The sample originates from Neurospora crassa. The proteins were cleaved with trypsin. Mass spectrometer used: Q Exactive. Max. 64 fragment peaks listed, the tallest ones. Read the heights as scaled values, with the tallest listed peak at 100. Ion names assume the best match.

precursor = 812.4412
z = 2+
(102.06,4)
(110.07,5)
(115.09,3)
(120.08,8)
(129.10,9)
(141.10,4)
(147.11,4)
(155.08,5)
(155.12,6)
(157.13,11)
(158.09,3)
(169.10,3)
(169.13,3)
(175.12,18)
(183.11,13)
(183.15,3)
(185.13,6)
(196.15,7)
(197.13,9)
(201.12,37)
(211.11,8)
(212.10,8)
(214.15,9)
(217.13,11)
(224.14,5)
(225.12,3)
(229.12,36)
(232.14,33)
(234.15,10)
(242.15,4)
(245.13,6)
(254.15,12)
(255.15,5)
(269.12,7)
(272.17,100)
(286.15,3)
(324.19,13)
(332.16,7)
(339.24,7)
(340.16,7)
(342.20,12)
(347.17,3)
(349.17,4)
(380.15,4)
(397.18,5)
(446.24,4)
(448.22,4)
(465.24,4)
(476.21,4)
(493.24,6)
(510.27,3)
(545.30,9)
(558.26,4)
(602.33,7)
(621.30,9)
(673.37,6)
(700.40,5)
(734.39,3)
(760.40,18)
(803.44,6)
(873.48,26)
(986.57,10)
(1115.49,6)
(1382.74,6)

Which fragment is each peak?
158.09: y1-NH3 | 175.12: y1 | 214.15: a2 | 224.14: b2-H2O | 225.12: b2-NH3 | 232.14: y2 | 242.15: b2 | 269.12: internal GPN | 340.16: internal PNQ | 347.17: y3 | 397.18: internal GPNQ | 446.24: y4 | 493.24: b5-NH3 | 510.27: b5 | 602.33: y6 | 621.30: b6-NH3 | 673.37: y7 | 734.39: b7-NH3 | 760.40: y8 | 803.44: parent-H2O²⁺ | 873.48: y9 | 986.57: y10 | 1382.74: y14

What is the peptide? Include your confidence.
QLGPNQILSAGVVDGR
Est. probability: 0.99

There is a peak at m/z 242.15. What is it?
m/z 242.15 is b2: the first 2 residues (QL), charge 1+.

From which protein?
5-methyltetrahydropteroyltriglutamate--homocysteine S-methyltransferase (met-8, Q1K5P6), residues 284 to 299.